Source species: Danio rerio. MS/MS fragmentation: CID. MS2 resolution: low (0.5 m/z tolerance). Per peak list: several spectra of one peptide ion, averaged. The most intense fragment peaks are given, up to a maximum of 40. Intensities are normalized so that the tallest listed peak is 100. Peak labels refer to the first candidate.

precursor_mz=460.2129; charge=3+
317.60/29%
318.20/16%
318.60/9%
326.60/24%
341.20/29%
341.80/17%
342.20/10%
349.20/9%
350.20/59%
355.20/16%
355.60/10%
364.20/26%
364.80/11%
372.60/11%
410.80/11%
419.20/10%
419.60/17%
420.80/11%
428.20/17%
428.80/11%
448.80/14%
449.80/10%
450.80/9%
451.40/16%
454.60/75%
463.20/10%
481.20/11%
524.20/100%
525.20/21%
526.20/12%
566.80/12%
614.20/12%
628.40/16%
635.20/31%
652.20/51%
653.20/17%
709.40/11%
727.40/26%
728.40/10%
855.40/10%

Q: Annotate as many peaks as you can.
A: 524.20 (y4), 454.60 (precursor-H2O 3+), 652.20 (y5), 635.20 (y5-NH3), 727.40 (b6), 364.20 (y3), 326.60 (y5 2+), 525.20 (y4 isotope), 428.20 (b7 2+), 653.20 (y5 isotope), 355.20 (b6-H2O 2+), 614.20 (b5), 566.80 (y9 2+), 709.40 (b6-H2O), 855.40 (b7), 728.40 (b6 isotope)

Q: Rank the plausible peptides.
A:
1. VFHETLQC[+57.0215]C[+57.0215]GK (prob. 99%)